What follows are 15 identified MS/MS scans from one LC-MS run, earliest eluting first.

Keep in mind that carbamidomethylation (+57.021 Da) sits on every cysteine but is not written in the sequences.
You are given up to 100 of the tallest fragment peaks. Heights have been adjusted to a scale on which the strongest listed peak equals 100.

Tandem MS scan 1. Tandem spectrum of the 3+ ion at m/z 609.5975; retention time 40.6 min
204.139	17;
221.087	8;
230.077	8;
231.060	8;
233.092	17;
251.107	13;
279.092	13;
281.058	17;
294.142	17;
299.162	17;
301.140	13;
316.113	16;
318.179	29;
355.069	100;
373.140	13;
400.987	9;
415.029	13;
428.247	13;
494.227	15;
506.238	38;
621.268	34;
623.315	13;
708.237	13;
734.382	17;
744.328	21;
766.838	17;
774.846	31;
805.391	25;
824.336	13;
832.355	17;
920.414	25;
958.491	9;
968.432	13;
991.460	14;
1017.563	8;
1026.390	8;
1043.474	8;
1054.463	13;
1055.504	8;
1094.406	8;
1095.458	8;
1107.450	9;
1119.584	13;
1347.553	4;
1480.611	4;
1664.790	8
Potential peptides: {"YDNAEDAKDALDGMNGK": "99%"}
Chemical formula: C74H115N21O31S
Neutral mass: 1825.771 Da
What each peak is: 251.11 [a2] | 279.09 [b2] | 316.11 [internal AED] | 318.18 [y3] | 428.25 [internal KDAL] | 506.24 [y5] | 621.27 [y6] | 708.24 [b6] | 774.85 [y15^2] | 805.39 [y8] | 832.36 [y16^2] | 920.41 [y9]

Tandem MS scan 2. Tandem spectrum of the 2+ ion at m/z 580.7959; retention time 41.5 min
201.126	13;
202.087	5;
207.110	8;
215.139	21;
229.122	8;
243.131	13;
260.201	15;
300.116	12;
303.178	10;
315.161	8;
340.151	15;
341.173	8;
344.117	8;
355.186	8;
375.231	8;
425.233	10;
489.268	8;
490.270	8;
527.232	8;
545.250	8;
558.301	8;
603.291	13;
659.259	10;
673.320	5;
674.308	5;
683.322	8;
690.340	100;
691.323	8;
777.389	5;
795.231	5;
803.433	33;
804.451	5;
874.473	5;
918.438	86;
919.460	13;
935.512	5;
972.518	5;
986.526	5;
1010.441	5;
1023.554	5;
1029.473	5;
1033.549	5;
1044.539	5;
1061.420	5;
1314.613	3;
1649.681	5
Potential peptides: {"ELDLSNNDLK": "99%"}
Chemical formula: C48H81N13O20
Neutral mass: 1159.577 Da
What each peak is: 215.14 [a2] | 243.13 [b2] | 260.20 [y2] | 340.15 [b3-H2O] | 375.23 [y3] | 489.27 [y4] | 673.32 [y6-NH3] | 690.34 [y6] | 803.43 [y7] | 918.44 [y8]

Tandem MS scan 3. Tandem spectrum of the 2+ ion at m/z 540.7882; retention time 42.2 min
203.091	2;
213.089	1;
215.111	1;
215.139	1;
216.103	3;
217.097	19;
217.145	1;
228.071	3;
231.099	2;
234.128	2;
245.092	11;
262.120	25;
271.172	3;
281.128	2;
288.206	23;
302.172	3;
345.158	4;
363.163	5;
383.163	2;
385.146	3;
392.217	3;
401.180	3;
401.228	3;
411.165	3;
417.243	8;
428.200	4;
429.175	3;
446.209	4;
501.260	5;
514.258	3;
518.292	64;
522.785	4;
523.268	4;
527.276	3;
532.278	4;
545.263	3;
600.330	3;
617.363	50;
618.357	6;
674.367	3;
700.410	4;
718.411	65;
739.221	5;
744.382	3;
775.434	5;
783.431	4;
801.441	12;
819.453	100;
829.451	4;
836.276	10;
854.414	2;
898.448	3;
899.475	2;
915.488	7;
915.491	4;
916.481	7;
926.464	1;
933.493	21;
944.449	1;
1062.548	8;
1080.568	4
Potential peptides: {"FNTTVTELR": "99%"}
Chemical formula: C47H77N13O16
Neutral mass: 1079.562 Da
What each peak is: 231.10 [internal TE] | 234.13 [a2] | 245.09 [b2-NH3] | 262.12 [b2] | 271.17 [y2-NH3] | 288.21 [y2] | 302.17 [internal TTV] | 345.16 [b3-H2O] | 363.16 [b3] | 401.23 [y7-H2O^2] | 417.24 [y3] | 446.21 [b4-H2O] | 501.26 [y4-NH3] | 518.29 [y4] | 532.28 [prec-NH3^2] | 545.26 [b5-H2O] | 600.33 [y5-NH3] | 617.36 [y5] | 700.41 [y6-H2O] | 718.41 [y6] | 801.44 [y7-H2O] | 819.45 [y7] | 915.49 [y8-H2O] | 916.48 [y8-NH3] | 933.49 [y8] | 1080.57 [prec]

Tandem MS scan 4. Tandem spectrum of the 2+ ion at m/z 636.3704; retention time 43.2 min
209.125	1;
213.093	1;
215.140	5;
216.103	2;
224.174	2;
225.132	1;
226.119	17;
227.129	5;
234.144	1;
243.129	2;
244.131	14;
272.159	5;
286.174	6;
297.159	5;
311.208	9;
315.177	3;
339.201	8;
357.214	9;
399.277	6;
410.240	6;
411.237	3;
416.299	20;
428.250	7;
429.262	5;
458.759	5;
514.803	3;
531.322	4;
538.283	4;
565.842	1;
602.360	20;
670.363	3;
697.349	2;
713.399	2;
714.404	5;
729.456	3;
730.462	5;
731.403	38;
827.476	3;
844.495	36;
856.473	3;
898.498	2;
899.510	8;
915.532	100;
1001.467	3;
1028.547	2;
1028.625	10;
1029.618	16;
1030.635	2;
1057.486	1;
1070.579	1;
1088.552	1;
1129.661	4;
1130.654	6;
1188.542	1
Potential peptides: {"AATIAIEADKLR": "99%"}
Chemical formula: C55H98N16O18
Neutral mass: 1270.726 Da
What each peak is: 215.14 [internal TI] | 226.12 [b3-H2O] | 244.13 [b3] | 339.20 [b4-H2O] | 357.21 [b4] | 399.28 [y3-NH3] | 410.24 [b5-H2O] | 416.30 [y3] | 428.25 [b5] | 514.80 [y9^2] | 531.32 [y4] | 602.36 [y5] | 713.40 [y6-H2O] | 731.40 [y6] | 827.48 [y7-NH3] | 844.50 [y7] | 898.50 [y8-NH3] | 915.53 [y8] | 1028.63 [y9] | 1129.66 [y10]

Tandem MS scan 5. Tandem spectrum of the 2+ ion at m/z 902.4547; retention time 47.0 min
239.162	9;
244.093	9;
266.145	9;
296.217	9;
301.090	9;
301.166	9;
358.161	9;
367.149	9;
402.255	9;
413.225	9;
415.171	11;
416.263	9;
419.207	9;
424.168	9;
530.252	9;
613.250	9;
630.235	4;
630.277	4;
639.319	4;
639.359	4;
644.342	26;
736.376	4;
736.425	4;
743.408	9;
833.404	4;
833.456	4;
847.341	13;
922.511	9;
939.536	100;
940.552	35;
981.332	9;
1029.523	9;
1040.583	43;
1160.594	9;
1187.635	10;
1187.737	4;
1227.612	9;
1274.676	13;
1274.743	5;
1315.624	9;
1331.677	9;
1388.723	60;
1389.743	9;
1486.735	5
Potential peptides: {"AQTDGGSFTPVVNQGIGR": "90%"}
Chemical formula: C76H122N24O27
Neutral mass: 1802.895 Da
What each peak is: 644.34 [y6] | 743.41 [y7] | 847.34 [b9-H2O] | 922.51 [y9-NH3] | 939.54 [y9] | 1040.58 [y10] | 1187.64 [y11] | 1274.68 [y12] | 1331.68 [y13] | 1388.72 [y14] | 1486.74 [y15-NH3]

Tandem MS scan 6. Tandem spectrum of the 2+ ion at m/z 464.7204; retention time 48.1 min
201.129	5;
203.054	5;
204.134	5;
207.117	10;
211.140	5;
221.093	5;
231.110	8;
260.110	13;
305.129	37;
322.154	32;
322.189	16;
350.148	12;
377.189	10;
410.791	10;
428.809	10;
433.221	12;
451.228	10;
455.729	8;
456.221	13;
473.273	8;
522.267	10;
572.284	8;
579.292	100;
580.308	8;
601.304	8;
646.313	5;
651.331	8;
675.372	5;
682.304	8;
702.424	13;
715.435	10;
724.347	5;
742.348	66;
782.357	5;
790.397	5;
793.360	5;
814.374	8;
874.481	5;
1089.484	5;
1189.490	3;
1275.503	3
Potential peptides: {"WYGAEFR": "99%"}
Chemical formula: C45H57N11O11
Neutral mass: 927.426 Da
What each peak is: 221.09 [internal YG] | 322.15 [a2] | 322.19 [y2] | 350.15 [b2] | 433.22 [y3-H2O] | 451.23 [y3] | 522.27 [y4] | 579.29 [y5] | 724.35 [y6-H2O] | 742.35 [y6]

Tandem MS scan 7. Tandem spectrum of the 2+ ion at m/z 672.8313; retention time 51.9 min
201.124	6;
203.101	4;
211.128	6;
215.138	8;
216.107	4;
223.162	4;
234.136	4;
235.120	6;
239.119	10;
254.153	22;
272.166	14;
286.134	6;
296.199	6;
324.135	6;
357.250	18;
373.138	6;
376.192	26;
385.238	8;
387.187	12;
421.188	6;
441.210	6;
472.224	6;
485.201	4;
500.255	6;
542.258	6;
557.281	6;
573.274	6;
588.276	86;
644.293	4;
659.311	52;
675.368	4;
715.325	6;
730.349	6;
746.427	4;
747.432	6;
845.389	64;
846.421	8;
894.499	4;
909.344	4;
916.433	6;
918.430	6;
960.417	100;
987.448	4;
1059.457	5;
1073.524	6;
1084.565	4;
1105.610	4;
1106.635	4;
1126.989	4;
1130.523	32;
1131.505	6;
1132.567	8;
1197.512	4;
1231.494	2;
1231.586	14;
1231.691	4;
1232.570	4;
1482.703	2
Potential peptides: {"ITGIDWAPDSNR": "99%"}
Chemical formula: C58H89N17O20
Neutral mass: 1343.648 Da
What each peak is: 215.14 [b2] | 254.15 [b3-H2O] | 357.25 [a4] | 376.19 [y3] | 385.24 [b4] | 387.19 [internal TGID] | 588.28 [y5] | 659.31 [y6] | 845.39 [y7] | 960.42 [y8] | 1130.52 [y10] | 1231.59 [y11]

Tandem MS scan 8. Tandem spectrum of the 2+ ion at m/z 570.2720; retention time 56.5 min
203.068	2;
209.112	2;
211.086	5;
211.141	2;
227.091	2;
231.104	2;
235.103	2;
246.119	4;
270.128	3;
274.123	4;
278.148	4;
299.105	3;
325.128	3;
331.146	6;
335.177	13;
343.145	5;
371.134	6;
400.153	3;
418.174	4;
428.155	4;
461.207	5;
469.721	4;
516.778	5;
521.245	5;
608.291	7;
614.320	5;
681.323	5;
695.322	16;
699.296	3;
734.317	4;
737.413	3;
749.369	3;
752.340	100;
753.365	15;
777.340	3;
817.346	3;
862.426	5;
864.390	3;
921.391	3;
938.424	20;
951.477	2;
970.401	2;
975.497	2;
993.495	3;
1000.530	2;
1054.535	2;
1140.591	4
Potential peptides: {"SRGSGSSASSTR": "90%"}
Chemical formula: C41H74N18O20
Neutral mass: 1138.529 Da
What each peak is: 608.29 [y6] | 695.32 [y7] | 752.34 [y8] | 777.34 [b9]

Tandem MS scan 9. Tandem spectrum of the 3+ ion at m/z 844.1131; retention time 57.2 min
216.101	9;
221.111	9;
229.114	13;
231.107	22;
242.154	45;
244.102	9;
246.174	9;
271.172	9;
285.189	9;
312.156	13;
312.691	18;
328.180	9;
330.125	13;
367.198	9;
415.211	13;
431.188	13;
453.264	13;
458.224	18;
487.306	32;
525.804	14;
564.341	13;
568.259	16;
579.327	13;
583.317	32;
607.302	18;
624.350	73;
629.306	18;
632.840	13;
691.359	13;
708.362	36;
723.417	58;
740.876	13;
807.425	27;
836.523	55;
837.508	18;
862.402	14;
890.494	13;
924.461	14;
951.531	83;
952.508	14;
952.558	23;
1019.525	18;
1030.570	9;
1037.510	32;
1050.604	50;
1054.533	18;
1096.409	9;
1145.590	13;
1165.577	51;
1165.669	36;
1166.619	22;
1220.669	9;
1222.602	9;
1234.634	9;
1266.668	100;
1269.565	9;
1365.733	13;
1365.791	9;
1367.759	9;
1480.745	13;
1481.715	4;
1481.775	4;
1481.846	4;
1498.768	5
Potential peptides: {"LQVEHTVTEQVTDVDLVHAQLR": "99%"}
Chemical formula: C109H180N32O37
Neutral mass: 2529.317 Da
What each peak is: 242.15 [b2] | 271.17 [y2-NH3] | 330.13 [internal DVD] | 458.22 [internal VTEQ] | 487.31 [y4] | 525.80 [y9^2] | 583.32 [y10^2] | 624.35 [y5] | 632.84 [b11^2] | 708.36 [b6] | 723.42 [y6] | 740.88 [b13^2] | 807.43 [b7] | 836.52 [y7] | 951.53 [y8] | 1019.53 [b9-H2O] | 1037.51 [b9] | 1050.60 [y9] | 1165.58 [b10] | 1266.67 [y11] | 1365.73 [y12] | 1480.75 [b13]

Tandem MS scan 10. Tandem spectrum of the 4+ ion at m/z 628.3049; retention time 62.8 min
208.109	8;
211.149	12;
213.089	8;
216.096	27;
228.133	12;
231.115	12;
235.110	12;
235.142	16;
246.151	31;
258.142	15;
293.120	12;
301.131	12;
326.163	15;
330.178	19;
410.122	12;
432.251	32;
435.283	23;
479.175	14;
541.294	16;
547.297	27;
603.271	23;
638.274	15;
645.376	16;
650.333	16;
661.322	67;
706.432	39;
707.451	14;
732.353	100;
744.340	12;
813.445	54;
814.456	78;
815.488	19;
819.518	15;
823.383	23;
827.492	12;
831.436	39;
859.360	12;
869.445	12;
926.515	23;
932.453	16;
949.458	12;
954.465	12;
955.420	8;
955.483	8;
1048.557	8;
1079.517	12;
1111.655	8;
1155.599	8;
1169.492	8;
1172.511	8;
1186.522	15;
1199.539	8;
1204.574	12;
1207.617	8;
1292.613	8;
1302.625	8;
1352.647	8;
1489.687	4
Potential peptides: {"HIKEEDAMSYVAGFTVANDVSAR": "90%"}
Chemical formula: C108H168N30O37S
Neutral mass: 2509.190 Da
What each peak is: 228.13 [internal VAG] | 246.15 [y2] | 258.14 [internal VSA] | 432.25 [y4] | 661.32 [y6] | 732.35 [y7] | 823.38 [b7] | 831.44 [y8] | 932.45 [y9] | 1079.52 [y10] | 1186.52 [b10-H2O] | 1207.62 [y12]

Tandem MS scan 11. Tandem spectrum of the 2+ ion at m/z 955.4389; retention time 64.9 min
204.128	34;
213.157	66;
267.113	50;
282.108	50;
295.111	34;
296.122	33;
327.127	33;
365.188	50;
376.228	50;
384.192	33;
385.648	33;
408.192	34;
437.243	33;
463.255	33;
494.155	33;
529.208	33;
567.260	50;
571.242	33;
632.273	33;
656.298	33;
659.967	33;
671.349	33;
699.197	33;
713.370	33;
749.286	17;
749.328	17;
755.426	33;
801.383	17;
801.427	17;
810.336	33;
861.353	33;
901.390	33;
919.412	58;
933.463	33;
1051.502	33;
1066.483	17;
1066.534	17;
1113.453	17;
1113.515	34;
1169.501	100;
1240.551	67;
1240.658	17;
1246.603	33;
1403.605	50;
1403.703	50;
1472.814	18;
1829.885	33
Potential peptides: {"LVYMYAYSPDNDLSMK": "90%"}
Chemical formula: C86H128N18O27S2
Neutral mass: 1908.863 Da
What each peak is: 213.16 [b2] | 327.13 [internal PDN] | 365.19 [y3] | 376.23 [b3] | 529.21 [internal YMYA] | 901.39 [y8-H2O] | 919.41 [y8] | 1169.50 [y10] | 1240.55 [y11] | 1403.61 [y12]

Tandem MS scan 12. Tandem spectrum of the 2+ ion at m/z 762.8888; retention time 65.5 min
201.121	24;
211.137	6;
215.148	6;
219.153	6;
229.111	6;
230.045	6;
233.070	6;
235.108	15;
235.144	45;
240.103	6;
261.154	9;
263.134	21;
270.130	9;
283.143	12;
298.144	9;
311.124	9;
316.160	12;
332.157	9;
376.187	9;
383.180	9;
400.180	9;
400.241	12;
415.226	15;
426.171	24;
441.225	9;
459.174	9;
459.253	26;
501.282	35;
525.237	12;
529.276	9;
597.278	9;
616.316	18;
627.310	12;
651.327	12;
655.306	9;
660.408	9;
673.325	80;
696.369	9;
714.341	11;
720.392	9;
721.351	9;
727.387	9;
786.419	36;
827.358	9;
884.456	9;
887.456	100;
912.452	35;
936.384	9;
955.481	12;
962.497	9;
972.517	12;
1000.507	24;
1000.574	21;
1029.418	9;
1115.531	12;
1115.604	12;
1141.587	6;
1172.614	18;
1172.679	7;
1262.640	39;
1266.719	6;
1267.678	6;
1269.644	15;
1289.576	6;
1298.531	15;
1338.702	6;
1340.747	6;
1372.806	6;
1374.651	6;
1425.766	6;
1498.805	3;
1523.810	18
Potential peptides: {"VYFDITIGDTPAGR": "99%"}
Chemical formula: C69H105N17O22
Neutral mass: 1523.763 Da
What each peak is: 235.14 [a2] | 263.13 [b2] | 376.19 [internal FDI] | 501.28 [y5] | 525.24 [b4] | 616.32 [y6] | 655.31 [y7-H2O] | 673.33 [y7] | 721.35 [b6-H2O] | 786.42 [y8] | 887.46 [y9] | 1262.64 [y12]

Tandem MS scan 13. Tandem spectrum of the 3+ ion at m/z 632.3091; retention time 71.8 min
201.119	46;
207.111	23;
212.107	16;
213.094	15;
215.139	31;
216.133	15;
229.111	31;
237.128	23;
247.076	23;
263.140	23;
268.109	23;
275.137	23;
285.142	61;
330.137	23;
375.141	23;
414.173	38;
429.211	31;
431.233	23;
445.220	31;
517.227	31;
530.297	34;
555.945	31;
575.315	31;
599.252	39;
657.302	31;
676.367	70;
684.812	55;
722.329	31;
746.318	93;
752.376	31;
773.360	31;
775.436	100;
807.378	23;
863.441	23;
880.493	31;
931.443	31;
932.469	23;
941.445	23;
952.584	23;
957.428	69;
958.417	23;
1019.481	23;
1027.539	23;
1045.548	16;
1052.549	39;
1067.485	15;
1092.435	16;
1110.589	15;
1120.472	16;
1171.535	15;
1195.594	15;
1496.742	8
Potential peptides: {"FHEANFPNYVMDVIAK": "90%"}
Chemical formula: C88H127N21O24S
Neutral mass: 1893.905 Da
What each peak is: 201.12 [y2-NH3] | 414.17 [b3] | 599.25 [b5] | 676.37 [y6] | 746.32 [b6] | 775.44 [y7] | 957.43 [b8] | 1052.55 [y9] | 1120.47 [b9]

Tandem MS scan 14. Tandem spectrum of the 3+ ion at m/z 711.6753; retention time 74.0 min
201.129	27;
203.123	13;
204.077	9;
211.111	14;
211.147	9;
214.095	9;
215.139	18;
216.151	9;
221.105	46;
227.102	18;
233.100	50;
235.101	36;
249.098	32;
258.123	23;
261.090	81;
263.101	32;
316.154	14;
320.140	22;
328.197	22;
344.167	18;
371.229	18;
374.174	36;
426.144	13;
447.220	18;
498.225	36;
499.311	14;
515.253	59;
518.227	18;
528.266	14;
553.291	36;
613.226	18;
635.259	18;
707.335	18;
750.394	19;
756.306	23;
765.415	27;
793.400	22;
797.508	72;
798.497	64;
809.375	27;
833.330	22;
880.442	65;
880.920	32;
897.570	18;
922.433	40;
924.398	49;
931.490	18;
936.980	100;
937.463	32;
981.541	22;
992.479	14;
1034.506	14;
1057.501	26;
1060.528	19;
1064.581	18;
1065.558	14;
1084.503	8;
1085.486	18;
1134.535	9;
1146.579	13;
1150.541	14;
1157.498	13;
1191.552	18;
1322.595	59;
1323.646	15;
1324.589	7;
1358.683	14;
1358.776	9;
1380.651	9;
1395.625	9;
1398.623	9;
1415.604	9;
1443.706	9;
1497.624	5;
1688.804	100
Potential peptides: {"MELAPLRPWDDFFPGADR": "90%"}
Chemical formula: C98H141N25O27S
Neutral mass: 2132.004 Da
What each peak is: 233.10 [a2] | 261.09 [b2] | 374.17 [b3] | 498.23 [y5-NH3] | 515.25 [y5] | 880.44 [y15^2] | 922.43 [b16^2] | 936.98 [y16^2] | 992.48 [y17-H2O^2] | 1322.60 [y11] | 1688.80 [y14]

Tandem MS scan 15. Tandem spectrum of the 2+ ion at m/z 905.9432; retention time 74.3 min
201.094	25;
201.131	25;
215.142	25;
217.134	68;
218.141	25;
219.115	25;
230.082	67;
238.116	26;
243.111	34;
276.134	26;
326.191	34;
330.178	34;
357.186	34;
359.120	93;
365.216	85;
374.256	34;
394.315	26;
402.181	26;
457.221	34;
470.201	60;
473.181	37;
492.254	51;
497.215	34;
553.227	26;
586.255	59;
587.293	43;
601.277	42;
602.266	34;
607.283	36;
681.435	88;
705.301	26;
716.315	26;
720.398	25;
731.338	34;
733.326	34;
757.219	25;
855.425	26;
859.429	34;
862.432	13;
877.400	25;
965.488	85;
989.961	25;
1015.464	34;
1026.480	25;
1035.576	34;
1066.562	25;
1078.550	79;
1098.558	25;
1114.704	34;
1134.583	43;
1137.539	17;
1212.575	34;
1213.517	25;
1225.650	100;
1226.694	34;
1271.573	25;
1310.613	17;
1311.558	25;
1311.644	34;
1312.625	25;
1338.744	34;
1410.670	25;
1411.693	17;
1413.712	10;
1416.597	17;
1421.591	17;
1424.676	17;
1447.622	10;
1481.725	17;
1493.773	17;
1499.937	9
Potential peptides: {"NDENLFINMQNIFAK": "99%"}
Chemical formula: C80H123N21O25S
Neutral mass: 1809.872 Da
What each peak is: 359.12 [b3] | 365.22 [y3] | 586.26 [b5] | 720.40 [y6] | 733.33 [b6] | 965.49 [y8] | 1078.55 [y9] | 1225.65 [y10] | 1338.74 [y11]

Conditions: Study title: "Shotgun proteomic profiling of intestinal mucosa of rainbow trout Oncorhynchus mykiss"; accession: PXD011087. The sample was obtained from Oncorhynchus mykiss. Conditions of this sample: material: posterior intestinal mucosa; treatment: Yersinia ruckeri biotype 2 (A7959-11) bath exposure; time: 3 days post exposure; extract: FASP tryptic digest. The digesting enzyme was trypsin. Data acquired on TripleTOF 5600.